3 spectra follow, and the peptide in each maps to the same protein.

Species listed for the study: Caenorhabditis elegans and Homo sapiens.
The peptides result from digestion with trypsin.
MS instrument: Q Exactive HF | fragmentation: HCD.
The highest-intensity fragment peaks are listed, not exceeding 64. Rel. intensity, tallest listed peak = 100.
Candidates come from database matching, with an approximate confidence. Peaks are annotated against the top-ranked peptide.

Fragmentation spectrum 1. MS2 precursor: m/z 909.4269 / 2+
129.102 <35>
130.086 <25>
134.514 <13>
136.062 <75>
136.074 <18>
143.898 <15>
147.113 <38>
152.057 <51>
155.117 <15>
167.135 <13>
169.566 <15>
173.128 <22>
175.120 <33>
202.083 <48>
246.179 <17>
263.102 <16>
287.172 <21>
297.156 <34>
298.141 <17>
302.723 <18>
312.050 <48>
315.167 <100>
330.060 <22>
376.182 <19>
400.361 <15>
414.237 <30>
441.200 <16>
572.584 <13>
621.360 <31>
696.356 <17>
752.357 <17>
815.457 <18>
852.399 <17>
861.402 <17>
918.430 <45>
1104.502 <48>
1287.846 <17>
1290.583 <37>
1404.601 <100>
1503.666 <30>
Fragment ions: 147.113 y1, 861.402 y7, 918.430 y8, 1104.502 y9, 1290.583 y11, 1404.601 y12, 1503.666 y13, 752.357 y13²⁺, 852.399 y15²⁺, 202.083 b2, 315.167 b3, 414.237 b4, 129.102 y1-H2O, 130.086 y1-NH3, 297.156 b3-H2O, 298.141 b3-NH3, 287.172 a3
Shortlist: {"NSLVNGEWGNEEREGK": 0.99}

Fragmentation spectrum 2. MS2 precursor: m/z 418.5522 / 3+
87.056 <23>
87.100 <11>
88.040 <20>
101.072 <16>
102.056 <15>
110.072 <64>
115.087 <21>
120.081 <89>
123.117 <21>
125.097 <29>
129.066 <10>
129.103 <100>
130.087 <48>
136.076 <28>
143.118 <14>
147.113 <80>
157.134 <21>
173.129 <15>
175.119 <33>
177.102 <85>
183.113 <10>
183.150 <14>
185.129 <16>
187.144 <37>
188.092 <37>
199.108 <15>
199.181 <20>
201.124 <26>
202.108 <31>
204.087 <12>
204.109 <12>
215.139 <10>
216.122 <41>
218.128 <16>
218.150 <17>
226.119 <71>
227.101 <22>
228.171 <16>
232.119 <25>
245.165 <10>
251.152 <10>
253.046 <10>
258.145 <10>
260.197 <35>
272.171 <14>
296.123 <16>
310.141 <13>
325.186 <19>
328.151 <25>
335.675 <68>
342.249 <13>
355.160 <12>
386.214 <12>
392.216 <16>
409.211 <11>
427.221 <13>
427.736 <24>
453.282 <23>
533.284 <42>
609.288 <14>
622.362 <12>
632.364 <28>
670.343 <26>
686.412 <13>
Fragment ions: 175.119 y1, 272.171 y2, 386.214 y3, 533.284 y4, 670.343 y5, 335.675 y5²⁺, 392.216 y6²⁺, 427.736 y7²⁺, 87.056 a1, 88.040 imm(D), 110.072 imm(H), 120.081 imm(F)
Shortlist: {"NGDIALHFNPR": 0.99}

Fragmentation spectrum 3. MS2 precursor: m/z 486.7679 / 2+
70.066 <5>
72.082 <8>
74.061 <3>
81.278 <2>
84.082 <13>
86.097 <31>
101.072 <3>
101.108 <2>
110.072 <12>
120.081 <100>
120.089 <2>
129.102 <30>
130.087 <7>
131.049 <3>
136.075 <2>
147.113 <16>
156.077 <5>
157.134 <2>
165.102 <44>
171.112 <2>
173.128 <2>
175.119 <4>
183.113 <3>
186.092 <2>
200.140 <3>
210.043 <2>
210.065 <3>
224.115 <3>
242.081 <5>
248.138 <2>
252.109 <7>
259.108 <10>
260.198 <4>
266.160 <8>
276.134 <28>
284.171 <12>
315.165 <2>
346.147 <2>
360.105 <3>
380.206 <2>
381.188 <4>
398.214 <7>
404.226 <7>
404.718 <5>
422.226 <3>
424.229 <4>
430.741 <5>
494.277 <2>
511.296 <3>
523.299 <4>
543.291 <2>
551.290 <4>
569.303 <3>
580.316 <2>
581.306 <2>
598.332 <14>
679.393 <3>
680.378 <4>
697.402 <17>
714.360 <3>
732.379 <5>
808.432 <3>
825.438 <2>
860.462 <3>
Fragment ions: 147.113 y1, 284.171 y2, 398.214 y3, 511.296 y4, 598.332 y5, 697.402 y6, 276.134 b2, 129.102 y1-H2O, 130.087 y1-NH3, 266.160 y2-H2O, 380.206 y3-H2O, 381.188 y3-NH3, 494.277 y4-NH3, 580.316 y5-H2O, 581.306 y5-NH3, 679.393 y6-H2O, 680.378 y6-NH3, 808.432 y7-NH3, 404.226 y7-H2O²⁺, 404.718 y7-NH3²⁺, 259.108 b2-NH3, 248.138 a2, 224.115 int. NH-CO, 252.109 int. NH, 315.165 int. QVS, 72.082 imm(V), 84.082 imm(K-NH3), 86.097 imm(L/I), 101.072 imm(Q), 101.108 imm(K), 110.072 imm(H), 120.081 imm(F)
Shortlist: {"FQVSINHK": 0.99}

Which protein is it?
32 kDa beta-galactoside-binding lectin lec-3 (lec-3, Q09581, Caenorhabditis elegans).

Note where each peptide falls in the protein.
FQVSINHK (104-111), NGDIALHFNPR (186-196), NSLVNGEWGNEEREGK (217-232).

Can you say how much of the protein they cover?
The peptides include 35 of the 297 residues of the protein (12%).